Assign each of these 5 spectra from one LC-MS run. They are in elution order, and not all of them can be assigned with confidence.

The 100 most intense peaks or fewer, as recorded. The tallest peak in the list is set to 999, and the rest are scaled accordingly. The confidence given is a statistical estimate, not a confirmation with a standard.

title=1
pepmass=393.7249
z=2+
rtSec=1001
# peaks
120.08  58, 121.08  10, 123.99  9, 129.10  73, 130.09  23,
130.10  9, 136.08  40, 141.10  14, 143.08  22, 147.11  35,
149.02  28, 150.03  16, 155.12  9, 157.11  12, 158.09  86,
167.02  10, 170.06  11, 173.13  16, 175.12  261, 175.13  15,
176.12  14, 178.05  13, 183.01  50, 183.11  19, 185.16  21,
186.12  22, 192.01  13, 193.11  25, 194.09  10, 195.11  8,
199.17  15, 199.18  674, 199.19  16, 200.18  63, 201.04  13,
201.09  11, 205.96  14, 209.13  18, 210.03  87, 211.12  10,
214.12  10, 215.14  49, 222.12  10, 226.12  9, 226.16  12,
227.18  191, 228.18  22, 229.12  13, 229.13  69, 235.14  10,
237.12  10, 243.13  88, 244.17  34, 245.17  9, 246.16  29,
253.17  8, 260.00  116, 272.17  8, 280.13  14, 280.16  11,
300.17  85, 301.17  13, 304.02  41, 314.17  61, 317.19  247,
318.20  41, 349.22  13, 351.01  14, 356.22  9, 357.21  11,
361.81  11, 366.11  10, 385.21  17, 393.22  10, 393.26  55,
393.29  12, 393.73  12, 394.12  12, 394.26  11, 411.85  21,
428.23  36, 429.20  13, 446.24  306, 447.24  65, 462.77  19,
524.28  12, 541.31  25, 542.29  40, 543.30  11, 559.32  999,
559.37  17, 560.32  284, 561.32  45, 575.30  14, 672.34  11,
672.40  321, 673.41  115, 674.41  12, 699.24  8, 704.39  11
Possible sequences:
- ELADLPK via the M+1 peak, possible
- AIEDLPK via the M+1 peak, unlikely
Fragment assignments (first sequence): {"147.11": "y1", "244.17": "y2", "243.13": "b2", "314.17": "b3", "129.10": "y1-18", "130.09": "y1-17", "226.16": "y2-18", "215.14": "a2", "393.22": "precursor(2+)", "245.17": "y2 M+1"}

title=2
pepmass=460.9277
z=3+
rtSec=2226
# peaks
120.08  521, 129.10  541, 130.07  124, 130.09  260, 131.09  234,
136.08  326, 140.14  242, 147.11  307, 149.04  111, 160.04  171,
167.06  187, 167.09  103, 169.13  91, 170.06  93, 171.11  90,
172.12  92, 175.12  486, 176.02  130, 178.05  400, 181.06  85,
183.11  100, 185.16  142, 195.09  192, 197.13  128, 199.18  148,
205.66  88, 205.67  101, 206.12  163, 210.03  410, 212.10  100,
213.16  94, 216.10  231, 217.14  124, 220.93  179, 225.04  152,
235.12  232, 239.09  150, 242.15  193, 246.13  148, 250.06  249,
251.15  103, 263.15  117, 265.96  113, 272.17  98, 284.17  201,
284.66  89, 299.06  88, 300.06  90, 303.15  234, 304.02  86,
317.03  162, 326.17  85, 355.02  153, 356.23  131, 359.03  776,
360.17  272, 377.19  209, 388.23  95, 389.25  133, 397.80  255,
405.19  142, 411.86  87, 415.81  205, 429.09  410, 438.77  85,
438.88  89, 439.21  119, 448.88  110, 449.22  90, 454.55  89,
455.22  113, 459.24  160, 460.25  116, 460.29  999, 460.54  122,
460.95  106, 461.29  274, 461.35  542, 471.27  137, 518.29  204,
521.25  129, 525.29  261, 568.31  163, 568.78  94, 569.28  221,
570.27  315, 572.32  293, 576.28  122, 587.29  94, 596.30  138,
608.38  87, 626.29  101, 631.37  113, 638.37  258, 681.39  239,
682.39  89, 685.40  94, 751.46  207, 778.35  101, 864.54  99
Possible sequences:
- LKNPDLIQVGHF, probable
Specificity: one end was not made by the enzyme
Fragment assignments: {"303.15": "y2", "360.17": "y3", "459.24": "y4", "587.29": "y5", "356.23": "b3", "568.31": "b5", "284.66": "b5(2+)", "681.39": "b6", "570.27": "y5-17", "120.08": "immonium F", "682.39": "b6 M+1"}

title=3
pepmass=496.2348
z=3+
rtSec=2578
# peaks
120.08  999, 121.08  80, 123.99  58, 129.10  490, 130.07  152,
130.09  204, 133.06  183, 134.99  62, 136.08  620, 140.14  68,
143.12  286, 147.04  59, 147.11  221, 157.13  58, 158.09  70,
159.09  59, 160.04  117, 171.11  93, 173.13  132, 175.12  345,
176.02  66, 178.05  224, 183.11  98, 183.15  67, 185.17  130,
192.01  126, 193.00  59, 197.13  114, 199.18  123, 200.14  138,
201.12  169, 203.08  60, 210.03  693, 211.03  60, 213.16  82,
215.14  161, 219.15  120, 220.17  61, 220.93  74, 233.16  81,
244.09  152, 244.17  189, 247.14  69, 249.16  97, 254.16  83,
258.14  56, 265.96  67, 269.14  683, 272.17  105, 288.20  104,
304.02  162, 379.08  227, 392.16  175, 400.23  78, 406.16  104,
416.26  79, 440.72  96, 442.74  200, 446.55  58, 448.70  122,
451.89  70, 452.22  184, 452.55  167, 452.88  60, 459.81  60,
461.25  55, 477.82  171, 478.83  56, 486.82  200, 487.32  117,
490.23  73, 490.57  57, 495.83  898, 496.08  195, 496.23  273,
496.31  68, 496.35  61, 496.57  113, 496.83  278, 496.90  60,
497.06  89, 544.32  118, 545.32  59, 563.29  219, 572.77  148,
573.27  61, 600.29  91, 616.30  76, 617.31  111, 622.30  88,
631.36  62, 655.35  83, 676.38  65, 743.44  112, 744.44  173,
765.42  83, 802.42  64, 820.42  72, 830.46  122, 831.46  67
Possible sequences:
- DQVTISEIYQPR, carrying a calcium ion in place of two protons (+37.947 Da) at an undetermined site, likely
Fragment assignments: {"175.12": "y1", "272.17": "y2", "400.23": "y3", "563.29": "y4", "676.38": "y5", "572.77": "y9(2+)", "622.30": "y10(2+)", "244.09": "b2", "158.09": "y1-17", "254.16": "y2-18", "490.23": "precursor-18(3+)", "496.23": "precursor(3+)", "136.08": "immonium Y", "490.57": "precursor-18(3+) M+1", "496.57": "precursor(3+) M+1", "496.90": "precursor(3+) M+2", "573.27": "y9(2+) M+1"}

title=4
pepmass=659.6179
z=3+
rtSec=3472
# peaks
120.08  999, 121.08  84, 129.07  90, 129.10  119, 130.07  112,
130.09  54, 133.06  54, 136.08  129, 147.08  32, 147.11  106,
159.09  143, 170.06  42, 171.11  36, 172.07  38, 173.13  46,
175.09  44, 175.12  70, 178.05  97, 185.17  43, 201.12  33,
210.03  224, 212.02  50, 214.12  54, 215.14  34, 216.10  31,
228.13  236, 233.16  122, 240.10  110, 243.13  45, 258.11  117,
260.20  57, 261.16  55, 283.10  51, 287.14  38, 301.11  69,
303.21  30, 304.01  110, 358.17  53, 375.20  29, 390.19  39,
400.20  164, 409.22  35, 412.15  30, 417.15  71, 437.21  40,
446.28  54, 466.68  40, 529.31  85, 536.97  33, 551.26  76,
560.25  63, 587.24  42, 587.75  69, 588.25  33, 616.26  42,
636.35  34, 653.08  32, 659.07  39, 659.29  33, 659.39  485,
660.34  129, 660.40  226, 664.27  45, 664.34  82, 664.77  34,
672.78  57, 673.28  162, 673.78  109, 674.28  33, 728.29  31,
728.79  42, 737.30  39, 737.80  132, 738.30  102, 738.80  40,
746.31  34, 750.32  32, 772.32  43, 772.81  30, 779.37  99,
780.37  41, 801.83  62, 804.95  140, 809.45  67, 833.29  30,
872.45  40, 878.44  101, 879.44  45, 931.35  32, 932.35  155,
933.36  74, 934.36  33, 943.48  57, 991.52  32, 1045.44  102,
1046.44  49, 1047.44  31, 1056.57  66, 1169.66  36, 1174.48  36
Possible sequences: unassigned

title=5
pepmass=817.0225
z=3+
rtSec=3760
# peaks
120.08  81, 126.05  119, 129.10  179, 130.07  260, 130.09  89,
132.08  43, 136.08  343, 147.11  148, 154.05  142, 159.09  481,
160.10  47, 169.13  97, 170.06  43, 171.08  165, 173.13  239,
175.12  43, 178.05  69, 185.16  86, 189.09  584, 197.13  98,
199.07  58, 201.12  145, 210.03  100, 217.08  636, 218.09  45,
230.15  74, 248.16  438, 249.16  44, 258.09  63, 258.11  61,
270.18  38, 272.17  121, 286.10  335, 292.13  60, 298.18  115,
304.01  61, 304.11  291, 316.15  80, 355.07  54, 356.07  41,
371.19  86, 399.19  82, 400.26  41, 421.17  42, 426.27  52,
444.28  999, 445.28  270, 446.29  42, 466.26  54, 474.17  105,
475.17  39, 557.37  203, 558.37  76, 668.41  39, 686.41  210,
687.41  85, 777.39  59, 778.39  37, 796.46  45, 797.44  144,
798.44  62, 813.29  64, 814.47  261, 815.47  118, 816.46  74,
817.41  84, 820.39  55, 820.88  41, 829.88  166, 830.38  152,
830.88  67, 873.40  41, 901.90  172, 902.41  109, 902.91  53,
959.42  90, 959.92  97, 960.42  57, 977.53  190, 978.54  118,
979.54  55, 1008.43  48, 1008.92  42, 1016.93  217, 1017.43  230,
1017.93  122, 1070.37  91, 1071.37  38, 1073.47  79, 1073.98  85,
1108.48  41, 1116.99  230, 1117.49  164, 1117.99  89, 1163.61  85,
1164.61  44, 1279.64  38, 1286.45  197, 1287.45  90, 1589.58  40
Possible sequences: not identified

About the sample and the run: Source species: Homo sapiens. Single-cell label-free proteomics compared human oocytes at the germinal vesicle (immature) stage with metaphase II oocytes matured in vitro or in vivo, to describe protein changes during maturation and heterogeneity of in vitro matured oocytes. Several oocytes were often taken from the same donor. The sample: material: oocyte (single cell); time: metaphase II; treatment: in vitro maturation. The proteins underwent trypsin digestion. Acquisition details: instrument Q Exactive HF, fragmentation HCD.